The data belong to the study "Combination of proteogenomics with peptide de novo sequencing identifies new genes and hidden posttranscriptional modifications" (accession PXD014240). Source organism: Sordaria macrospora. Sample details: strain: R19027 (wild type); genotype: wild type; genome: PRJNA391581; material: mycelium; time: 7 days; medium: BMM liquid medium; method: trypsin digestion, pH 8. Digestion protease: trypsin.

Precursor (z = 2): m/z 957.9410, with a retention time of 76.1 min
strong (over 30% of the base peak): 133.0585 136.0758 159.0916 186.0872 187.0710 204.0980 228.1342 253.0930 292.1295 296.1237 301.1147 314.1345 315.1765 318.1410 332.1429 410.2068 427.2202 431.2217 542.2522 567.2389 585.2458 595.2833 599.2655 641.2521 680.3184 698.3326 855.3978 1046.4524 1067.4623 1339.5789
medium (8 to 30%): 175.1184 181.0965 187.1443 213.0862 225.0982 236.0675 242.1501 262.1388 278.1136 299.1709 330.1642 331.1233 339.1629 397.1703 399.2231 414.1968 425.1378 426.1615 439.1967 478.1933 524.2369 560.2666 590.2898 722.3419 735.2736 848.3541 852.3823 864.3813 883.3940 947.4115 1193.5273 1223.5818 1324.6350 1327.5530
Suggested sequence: ETTIDGVSQDFYQLNAN, 0.99
Monoisotopic mass: 1913.8643 Da; Matched intensity: 56%; Precursor neutral mass: 1913.867 Da; Specificity: one end was not made by the enzyme; Order not fixed by the main ion series: E1-T3, I4-D5, G6-D10, Y12-Q13
Fragment annotation:
y1 +N 133.0585
y2 +A 204.0980
y3 +N 318.1410
y4 +L 431.2217
y6 +YQ 722.3419
b3 +ETT 332.1429
b5 +ID 560.2666
b10 1046.4524
b11 +F 1193.5273
y2-H2O 186.0872
y2-NH3 187.0710
y3-NH3 301.1147
y4-NH3 414.1968
y7-NH3 852.3823
b2-H2O 213.0862
b3-H2O 314.1345
b4-H2O 427.2202
b5-H2O 542.2522
b6-H2O 599.2655
b7-H2O 698.3326
b12-NH3 1339.5789
int. LN 228.1342
int. QL 242.1501
int. YQ 292.1295
int. LNA 299.1709
int. TID 330.1642
int. SQD 331.1233
int. DFY 426.1615
int. FYQ 439.1967
int. SQDF 478.1933
immonium Y 136.0758